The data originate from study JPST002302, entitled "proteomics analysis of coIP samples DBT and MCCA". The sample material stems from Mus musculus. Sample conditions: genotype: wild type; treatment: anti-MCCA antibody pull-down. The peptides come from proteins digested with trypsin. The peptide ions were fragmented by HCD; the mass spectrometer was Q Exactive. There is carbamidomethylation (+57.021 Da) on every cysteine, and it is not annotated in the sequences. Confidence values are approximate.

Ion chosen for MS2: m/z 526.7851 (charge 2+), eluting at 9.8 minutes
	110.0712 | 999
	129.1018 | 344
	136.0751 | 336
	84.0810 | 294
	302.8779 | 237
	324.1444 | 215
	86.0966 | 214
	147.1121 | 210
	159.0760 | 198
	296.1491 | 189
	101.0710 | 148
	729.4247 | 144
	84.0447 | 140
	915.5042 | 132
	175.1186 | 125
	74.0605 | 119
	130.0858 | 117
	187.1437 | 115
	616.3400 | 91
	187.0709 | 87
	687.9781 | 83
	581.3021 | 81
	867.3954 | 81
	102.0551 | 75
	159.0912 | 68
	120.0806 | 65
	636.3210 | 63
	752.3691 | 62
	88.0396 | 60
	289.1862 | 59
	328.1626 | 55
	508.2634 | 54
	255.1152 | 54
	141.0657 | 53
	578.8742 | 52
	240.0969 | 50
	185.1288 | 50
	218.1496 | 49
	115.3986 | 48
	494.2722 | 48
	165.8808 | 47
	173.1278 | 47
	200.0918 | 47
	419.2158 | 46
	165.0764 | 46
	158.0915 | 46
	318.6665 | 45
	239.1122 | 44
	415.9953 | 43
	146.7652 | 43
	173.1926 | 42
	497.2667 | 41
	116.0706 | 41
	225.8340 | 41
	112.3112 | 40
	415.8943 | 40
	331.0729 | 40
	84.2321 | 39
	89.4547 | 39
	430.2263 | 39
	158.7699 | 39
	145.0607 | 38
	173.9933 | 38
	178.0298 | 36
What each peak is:
* 147.1121 = y1 +K
* 218.1496 = y2 +A
* 289.1862 = y3 +A
* 616.3400 = y6 +AQQ
* 729.4247 = y7 +L
* 915.5042 = y8 +W
* 324.1444 = b2 +HW
* 508.2634 = b4 +LA
* 636.3210 = b5 +Q
* 318.6665 = b5^2
* 129.1018 = y1-H2O
* 130.0858 = y1-NH3
* 419.2158 = b3-H2O
* 296.1491 = a2
* 185.1288 = int(LA)
* 328.1626 = int(AQQ)
* 84.0447 = imm Q-NH3
* 84.0810 = imm K-NH3
* 86.0966 = imm L/I
* 101.0710 = imm Q
* 110.0712 = imm H
* 159.0912 = imm W
Leading candidate: HWLAQQAAK [near certain, 99%]
Mods: none; Formula: C48H73N15O12; Calculated mass: 1051.5563 Da; Matched intensity: 56%; Backbone bonds with an ion: 8 of 8; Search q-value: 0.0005; From protein: Large ribosomal subunit protein bL9m (Mrpl9, Q99N94); Organism: Mus musculus